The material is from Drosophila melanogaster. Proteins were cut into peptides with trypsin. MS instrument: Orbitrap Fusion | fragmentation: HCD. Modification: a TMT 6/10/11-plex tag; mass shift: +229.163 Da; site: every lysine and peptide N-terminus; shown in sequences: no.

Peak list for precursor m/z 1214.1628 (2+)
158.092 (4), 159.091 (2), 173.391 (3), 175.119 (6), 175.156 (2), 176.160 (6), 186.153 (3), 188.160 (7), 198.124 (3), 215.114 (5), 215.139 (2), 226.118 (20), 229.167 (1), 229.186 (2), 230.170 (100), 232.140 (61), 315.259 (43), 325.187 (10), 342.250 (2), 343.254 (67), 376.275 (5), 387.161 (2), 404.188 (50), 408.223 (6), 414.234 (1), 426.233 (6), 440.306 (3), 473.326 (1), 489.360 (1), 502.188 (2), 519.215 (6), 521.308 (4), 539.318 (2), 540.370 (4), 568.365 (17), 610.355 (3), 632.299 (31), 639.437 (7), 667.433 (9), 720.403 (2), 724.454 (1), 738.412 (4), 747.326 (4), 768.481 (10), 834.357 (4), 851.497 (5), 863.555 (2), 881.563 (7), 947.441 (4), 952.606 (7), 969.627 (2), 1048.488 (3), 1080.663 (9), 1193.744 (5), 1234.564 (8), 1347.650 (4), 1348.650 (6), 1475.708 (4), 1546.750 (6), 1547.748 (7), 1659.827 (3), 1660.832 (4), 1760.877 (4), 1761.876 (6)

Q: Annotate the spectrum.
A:
230.170  intact tag
343.254  b1+
232.140  y2+
404.188  y4+
315.259  a1+
632.299  y6+
226.118  internal PQ
568.365  b3+
768.481  b5+
325.187  internal PQV
1080.663  b8+
667.433  b4+
1234.564  y11+
952.606  b7+
881.563  b6+
639.437  a4+
1547.748  y14+ M+1
1761.876  y16+ M+1
426.233  internal PQVT
519.215  y5+
175.119  y1+
1546.750  y14+
1348.650  y12+ M+1
215.114  y2-NH3+
1193.744  b9+
540.370  a3+
834.357  y8+
947.441  y9+
1760.877  y16+
1660.832  y15+ M+1
1475.708  y13+
1347.650  y12+
158.092  y1-NH3+
747.326  y7+
610.355  internal PQVTLA
1048.488  y10+
1659.827  y15+
198.124  internal PQ-CO
440.306  b2+
387.161  y4-NH3+
863.555  b6-H2O+
502.188  y5-NH3+
159.091  immonium W
215.139  internal TL
539.318  internal PQVTL
414.234  internal TLAQ

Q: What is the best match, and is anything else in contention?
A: LPQVTLAQIWTLSDIDGDGR - very high

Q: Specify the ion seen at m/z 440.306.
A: At m/z 440.306: b2+, corresponding to the first 2 residues (LP), charge 1+.

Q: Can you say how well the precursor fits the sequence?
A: With a calculated m/z of 1214.1577, the error comes to +4.2 ppm.

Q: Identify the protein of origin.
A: Dynamin associated protein 160, isoform D (Dap160, M9ND00), residues 224 to 243.